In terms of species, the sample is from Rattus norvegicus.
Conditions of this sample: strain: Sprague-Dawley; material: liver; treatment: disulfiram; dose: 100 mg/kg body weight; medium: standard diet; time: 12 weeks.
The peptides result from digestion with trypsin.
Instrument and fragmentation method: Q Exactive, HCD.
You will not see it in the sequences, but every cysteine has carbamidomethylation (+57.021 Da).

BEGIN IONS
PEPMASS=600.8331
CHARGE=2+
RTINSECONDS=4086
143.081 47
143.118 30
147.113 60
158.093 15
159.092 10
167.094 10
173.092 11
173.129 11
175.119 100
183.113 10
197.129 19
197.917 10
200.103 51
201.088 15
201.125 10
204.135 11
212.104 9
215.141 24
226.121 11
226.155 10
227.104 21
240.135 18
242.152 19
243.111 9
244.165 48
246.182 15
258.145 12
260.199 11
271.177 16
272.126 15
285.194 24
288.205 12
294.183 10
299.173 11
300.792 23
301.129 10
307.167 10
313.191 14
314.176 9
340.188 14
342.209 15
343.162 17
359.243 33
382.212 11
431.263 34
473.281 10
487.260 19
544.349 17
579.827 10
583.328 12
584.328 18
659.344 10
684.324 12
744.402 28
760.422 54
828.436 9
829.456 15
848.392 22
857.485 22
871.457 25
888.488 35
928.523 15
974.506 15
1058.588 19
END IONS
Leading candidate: AAGLQSEIGQVK [0.99]
Mods: none | Elemental formula: C51H89N15O18 | Monoisotopic mass: 1199.6510 Da | Mass error: +0.5 ppm | Observed mass: 1199.652 Da | Residues the ladder does not order: S6-E7, G9-Q10
Annotation:
147.113,y(1)
246.182,y(2)
431.263,y(4)
544.349,y(5)
760.422,y(7)
888.488,y(8)
1058.588,y(10)
143.081,b(2)
200.103,b(3)
313.191,b(4)
871.457,y(8)-NH3
285.194,a(4)
242.152,internal-AGL
299.173,internal-GLQ